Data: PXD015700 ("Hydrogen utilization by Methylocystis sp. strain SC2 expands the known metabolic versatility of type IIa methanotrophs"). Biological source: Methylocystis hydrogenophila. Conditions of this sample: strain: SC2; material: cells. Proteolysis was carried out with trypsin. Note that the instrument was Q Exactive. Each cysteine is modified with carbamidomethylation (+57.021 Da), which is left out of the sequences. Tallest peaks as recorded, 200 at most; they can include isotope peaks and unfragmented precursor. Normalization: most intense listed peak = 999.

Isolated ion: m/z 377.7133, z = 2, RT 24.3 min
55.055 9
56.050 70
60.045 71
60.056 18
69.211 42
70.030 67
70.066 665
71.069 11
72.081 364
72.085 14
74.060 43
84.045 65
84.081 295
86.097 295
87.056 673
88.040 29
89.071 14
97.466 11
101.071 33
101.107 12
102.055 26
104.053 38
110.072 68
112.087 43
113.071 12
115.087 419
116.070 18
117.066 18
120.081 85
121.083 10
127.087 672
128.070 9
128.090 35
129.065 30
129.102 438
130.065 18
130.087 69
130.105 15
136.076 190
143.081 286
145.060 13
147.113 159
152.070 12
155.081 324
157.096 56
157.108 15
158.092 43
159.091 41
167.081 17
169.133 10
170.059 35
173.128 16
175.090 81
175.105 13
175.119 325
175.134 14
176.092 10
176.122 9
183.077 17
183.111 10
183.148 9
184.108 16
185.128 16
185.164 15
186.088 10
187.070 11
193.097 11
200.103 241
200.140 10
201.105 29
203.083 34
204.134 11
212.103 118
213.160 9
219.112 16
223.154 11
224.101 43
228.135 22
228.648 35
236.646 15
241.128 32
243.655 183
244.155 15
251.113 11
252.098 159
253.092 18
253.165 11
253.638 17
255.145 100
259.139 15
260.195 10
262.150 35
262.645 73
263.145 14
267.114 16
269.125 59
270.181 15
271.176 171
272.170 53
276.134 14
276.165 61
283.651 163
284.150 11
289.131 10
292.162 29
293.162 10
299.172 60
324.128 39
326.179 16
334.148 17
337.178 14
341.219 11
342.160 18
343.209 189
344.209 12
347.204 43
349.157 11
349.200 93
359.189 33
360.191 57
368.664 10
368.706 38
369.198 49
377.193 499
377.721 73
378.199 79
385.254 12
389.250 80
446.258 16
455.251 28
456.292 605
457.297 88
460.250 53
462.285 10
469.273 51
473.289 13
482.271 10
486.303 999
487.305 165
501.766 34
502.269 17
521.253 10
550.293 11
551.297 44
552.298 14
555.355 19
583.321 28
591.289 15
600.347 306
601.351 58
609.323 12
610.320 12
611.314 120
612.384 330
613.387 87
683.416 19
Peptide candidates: {"GPNPLTR": "secure"}
Elemental formula: C32H55N11O10 | Monoisotopic mass: 753.4133 Da | Bonds covered: 6 of 6 | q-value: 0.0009 | Observed mass: 753.412 Da | Stretches of unproven order: none
Matched peaks: imm. P at 70.066; imm. P M+1 at 71.069; imm. T at 74.060; imm. L/I at 86.097; imm. N at 87.056; imm. R-NH3 at 112.087; a2 at 127.087; a2 M+1 at 128.090; b2 at 155.081; y1-H2O at 157.108; y1-NH3 at 158.092; y1 at 175.119; y1 M+1 at 176.122; a3 at 241.128; y4++ at 243.655; y4++ M+1 at 244.155; b3-H2O at 251.113; b3-NH3 at 252.098; y2-NH3 at 259.139; b3 at 269.125; y2 at 276.165; y5-NH3++ at 292.162; y6++ at 349.200; p-H2O++ at 368.706; p-NH3++ at 369.198; y3 at 389.250; y4-NH3 at 469.273; y4 at 486.303; y4 M+1 at 487.305; y5-NH3 at 583.321; y5 at 600.347; y5 M+1 at 601.351
Likely also present: AAGVIAPR/2 at m/z 377.73, with b2 at 143.081; b3 at 200.103; y2 at 272.170; b4 at 299.172; y3 at 343.209; y4 at 456.292; y6 at 612.384; y7 at 683.416